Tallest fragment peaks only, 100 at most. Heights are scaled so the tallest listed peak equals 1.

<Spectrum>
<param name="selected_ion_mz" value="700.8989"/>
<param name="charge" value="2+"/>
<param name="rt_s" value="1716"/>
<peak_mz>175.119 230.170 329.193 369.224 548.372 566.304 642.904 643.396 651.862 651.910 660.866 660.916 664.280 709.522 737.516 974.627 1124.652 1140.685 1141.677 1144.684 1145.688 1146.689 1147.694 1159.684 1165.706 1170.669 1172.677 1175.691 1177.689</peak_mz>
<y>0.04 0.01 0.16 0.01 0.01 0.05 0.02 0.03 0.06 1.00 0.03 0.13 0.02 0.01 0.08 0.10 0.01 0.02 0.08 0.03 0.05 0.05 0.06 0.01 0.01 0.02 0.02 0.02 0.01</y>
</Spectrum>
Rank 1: [TMTpro]-K[TMTpro]PAS[Phospho]PGR (leaning, 75%); alternatively [TMTpro]-K[TMTpro]APS[Phospho]GPR (doubtful, 5%)
Different peptides fit this precursor.
Neutral mass: 1399.783 Da
Marked peaks, assuming the first:
651.91: prec-H3PO4(2+)
329.19: y3
974.63: b4-H3PO4
737.52: b1
566.30: y6-H3PO4
175.12: y1
664.28: y6
709.52: a1

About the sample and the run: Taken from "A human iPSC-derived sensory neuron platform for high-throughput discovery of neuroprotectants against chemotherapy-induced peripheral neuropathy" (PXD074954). Organism of origin: Homo sapiens. Conditions of this sample: run type: fraction series; extract: Fe-NTA phosphopeptide enrichment; fraction: 19. Cleavage enzyme: trypsin. Instrument: Orbitrap Ascend (fragmentation by HCD).